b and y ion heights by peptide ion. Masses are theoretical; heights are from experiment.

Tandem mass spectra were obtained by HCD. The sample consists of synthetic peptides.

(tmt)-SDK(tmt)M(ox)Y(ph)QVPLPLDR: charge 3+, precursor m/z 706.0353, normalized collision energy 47
  [175.119, 100] <y1>
  [290.146, 8] <y2>
  [317.202, 10] <b1>
  [395.247, 11] <b3^2+>
  [403.230, 3] <y3>
  [432.229, 42] <b2>
  [468.765, 5] <b4^2+>
  [500.283, 34] <y4>
  [590.280, 2] <b5^2+>
  [590.792, 2] <y9^2+>
  [613.367, 3] <y5>
  [654.309, 5] <b6^2+>
  [703.843, 1] <b7^2+>
  [710.420, 31] <y6>
  [789.487, 1] <b3>
  [809.488, 5] <y7>
  [937.547, 3] <y8>
  [1180.576, 2] <y9>
  [1307.611, 1] <b6>

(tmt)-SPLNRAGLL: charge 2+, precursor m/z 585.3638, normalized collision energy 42
  [132.102, 14] <y1>
  [245.186, 12] <y2>
  [317.202, 100] <b1>
  [399.245, 32] <b5^2+>
  [414.255, 6] <b2>
  [427.266, 4] <y8^2+>
  [434.764, 4] <b6^2+>
  [463.274, 10] <b7^2+>
  [519.817, 8] <b8^2+>
  [527.339, 58] <b3>
  [641.382, 21] <b4>
  [643.389, 12] <y6>
  [756.473, 9] <y7>
  [853.525, 50] <y8>

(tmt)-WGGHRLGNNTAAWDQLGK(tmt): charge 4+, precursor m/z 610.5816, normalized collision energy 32
  [273.694, 2] <y3^2+>
  [376.276, 10] <y1>
  [433.297, 100] <y2>
  [441.569, 6] <b10^3+>
  [465.248, 4] <b11^3+>
  [488.927, 2] <b12^3+>
  [546.381, 25] <y3>
  [550.953, 3] <b13^3+>
  [554.304, 2] <b8^2+>
  [589.296, 7] <b14^3+>
  [631.982, 2] <b15^3+>
  [661.849, 8] <b10^2+>
  [669.676, 2] <b16^3+>
  [674.440, 6] <y4>
  [697.368, 30] <b11^2+>
  [723.881, 2] <y11^2+>
  [732.887, 64] <b12^2+>
  [789.467, 4] <y5>
  [825.926, 8] <b13^2+>
  [883.440, 21] <b14^2+>
  [947.469, 15] <b15^2+>

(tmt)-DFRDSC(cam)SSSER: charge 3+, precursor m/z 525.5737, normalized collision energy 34
  [175.119, 30] <y1>
  [324.687, 5] <b3^2+>
  [345.197, 53] <b1>
  [363.148, 2] <y6^2+>
  [382.200, 16] <b4^2+>
  [391.194, 3] <y3>
  [425.716, 2] <b5^2+>
  [478.226, 8] <y4>
  [492.266, 3] <b2>
  [505.732, 3] <b6^2+>
  [549.248, 4] <b7^2+>
  [565.258, 16] <y5>
  [592.764, 5] <b8^2+>
  [615.762, 100] <y10^2+>
  [636.280, 9] <b9^2+>
  [700.801, 31] <b10^2+>
  [725.288, 5] <y6>
  [812.320, 6] <y7>
  [927.347, 3] <y8>

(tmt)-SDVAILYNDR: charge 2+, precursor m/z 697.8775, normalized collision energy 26
  [175.119, 100] <y1>
  [290.146, 4] <y2>
  [317.202, 11] <b1>
  [404.189, 4] <y3>
  [432.229, 69] <b2>
  [531.298, 18] <b3>
  [567.252, 8] <y4>
  [602.335, 33] <b4>
  [680.336, 15] <y5>
  [715.419, 53] <b5>
  [793.420, 9] <y6>
  [828.503, 40] <b6>
  [864.457, 18] <y7>
  [963.526, 43] <y8>
  [991.566, 12] <b7>
  [1078.553, 9] <y9>
  [1105.609, 4] <b8>
  [1220.636, 41] <b9>

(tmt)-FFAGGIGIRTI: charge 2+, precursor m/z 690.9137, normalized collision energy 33
  [132.102, 3] <y1>
  [233.150, 22] <y2>
  [377.239, 77] <b1>
  [389.251, 6] <y3>
  [524.307, 38] <b2>
  [559.356, 9] <y5>
  [574.843, 100] <b9^2+>
  [595.344, 30] <b3>
  [625.366, 36] <b10^2+>
  [652.366, 10] <b4>
  [672.440, 6] <y6>
  [709.387, 35] <b5>
  [729.462, 8] <y7>
  [786.483, 36] <y8>
  [822.471, 36] <b6>
  [857.520, 41] <y9>
  [879.493, 40] <b7>
  [992.577, 21] <b8>
  [1004.589, 74] <y10>

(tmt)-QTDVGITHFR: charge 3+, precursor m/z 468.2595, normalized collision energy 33
  [120.081, 11] <imm(F)>
  [175.119, 14] <y1>
  [230.127, 12] <y3^2+>
  [280.651, 13] <y4^2+>
  [322.187, 18] <y2>
  [337.193, 6] <y5^2+>
  [358.229, 12] <b1>
  [415.238, 4] <y7^2+>
  [459.246, 26] <y3>
  [560.294, 66] <y4>
  [574.303, 94] <b3>
  [673.378, 22] <y5>
  [730.393, 100] <b5>
  [829.468, 4] <y7>
  [843.477, 6] <b6>
  [944.525, 2] <b7>

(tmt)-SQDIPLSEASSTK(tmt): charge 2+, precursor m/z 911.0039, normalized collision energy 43
  [317.202, 11] <b1>
  [376.276, 12] <y1>
  [445.261, 10] <b2>
  [477.323, 6] <y2>
  [560.288, 100] <b3>
  [564.355, 6] <y3>
  [651.387, 7] <y4>
  [673.372, 11] <b4>
  [722.425, 5] <y5>
  [770.425, 2] <b5>
  [851.467, 2] <y6>
  [883.509, 2] <b6>
  [938.499, 4] <y7>
  [1099.583, 1] <b8>
  [1148.636, 6] <y9>

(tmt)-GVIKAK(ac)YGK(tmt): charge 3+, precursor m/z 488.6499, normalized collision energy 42
  [287.192, 16] <b1>
  [349.742, 11] <b5^2+>
  [376.276, 100] <y1>
  [386.260, 68] <b2>
  [433.297, 87] <y2>
  [434.795, 4] <b6^2+>
  [499.344, 39] <b3>
  [596.361, 58] <y3>
  [627.439, 23] <b4>
  [698.476, 7] <b5>
  [766.466, 12] <y4>
  [837.503, 6] <y5>

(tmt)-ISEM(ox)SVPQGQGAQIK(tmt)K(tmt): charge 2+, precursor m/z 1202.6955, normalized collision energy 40
  [343.254, 81] <b1>
  [376.276, 61] <y1>
  [430.286, 57] <b2>
  [559.329, 96] <b3>
  [644.411, 6] <y8^2+>
  [706.364, 31] <b4>
  [708.440, 7] <y9^2+>
  [733.534, 98] <y2>
  [756.967, 50] <y10^2+>
  [793.396, 54] <b5>
  [806.501, 7] <y11^2+>
  [846.618, 48] <y3>
  [892.465, 22] <b6>
  [974.676, 31] <y4>
  [1045.713, 19] <y5>
  [1102.735, 50] <y6>
  [1230.793, 9] <y7>
  [1287.815, 46] <y8>
  [1415.873, 9] <y9>
  [1512.926, 100] <y10>
  [1611.995, 11] <y11>

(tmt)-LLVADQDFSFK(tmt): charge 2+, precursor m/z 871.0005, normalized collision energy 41
  [343.254, 100] <b1>
  [376.276, 52] <y1>
  [456.338, 87] <b2>
  [523.344, 22] <y2>
  [555.407, 42] <b3>
  [610.376, 23] <y3>
  [626.444, 15] <b4>
  [741.471, 32] <b5>
  [757.445, 31] <y4>
  [869.529, 4] <b6>
  [872.472, 9] <y5>
  [984.556, 22] <b7>
  [1000.530, 11] <y6>
  [1115.557, 6] <y7>
  [1131.625, 4] <b8>
  [1186.594, 9] <y8>
  [1218.657, 2] <b9>
  [1285.663, 5] <y9>
  [1365.725, 1] <b10>
  [1398.747, 4] <y10>

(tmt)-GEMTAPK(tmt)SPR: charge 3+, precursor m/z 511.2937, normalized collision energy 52
  [175.119, 47] <y1>
  [272.172, 25] <y2>
  [287.192, 16] <b1>
  [359.204, 9] <y3>
  [407.261, 6] <y5^2+>
  [416.234, 100] <b2>
  [547.275, 45] <b3>
  [648.322, 38] <b4>
  [719.360, 21] <b5>
  [813.514, 7] <y5>

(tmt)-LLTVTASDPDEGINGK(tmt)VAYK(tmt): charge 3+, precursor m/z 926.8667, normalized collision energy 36
  [343.254, 31] <b1>
  [376.276, 14] <y1>
  [456.338, 26] <b2>
  [533.855, 2] <y5^2+>
  [539.339, 12] <y2>
  [557.386, 27] <b3>
  [562.366, 11] <y6^2+>
  [610.376, 17] <y3>
  [619.387, 12] <y7^2+>
  [656.454, 19] <b4>
  [675.929, 4] <y8^2+>
  [704.440, 16] <y9^2+>
  [709.445, 12] <y4>
  [757.502, 15] <b5>
  [768.961, 32] <y10^2+>
  [826.475, 2] <y11^2+>
  [828.539, 10] <b6>
  [875.001, 100] <y12^2+>
  [915.571, 8] <b7>
  [932.514, 4] <y13^2+>
  [976.030, 9] <y14^2+>
  [1011.549, 7] <y15^2+>
  [1030.598, 59] <b8>
  [1035.578, 8] <b16^2+>
  [1062.073, 15] <y16^2+>
  [1066.703, 2] <y5>
  [1085.112, 4] <b17^2+>
  [1111.607, 7] <y17^2+>
  [1120.631, 3] <b18^2+>
  [1123.724, 6] <y6>
  [1162.131, 8] <y18^2+>
  [1202.162, 3] <b19^2+>
  [1218.673, 7] <y19^2+>
  [1237.767, 9] <y7>
  [1242.678, 9] <b10>
  [1371.720, 3] <b11>
  [1407.872, 3] <y9>
  [1428.742, 2] <b12>
  [1536.915, 1] <y10>
  [1541.826, 1] <b13>
  [1748.995, 4] <y12>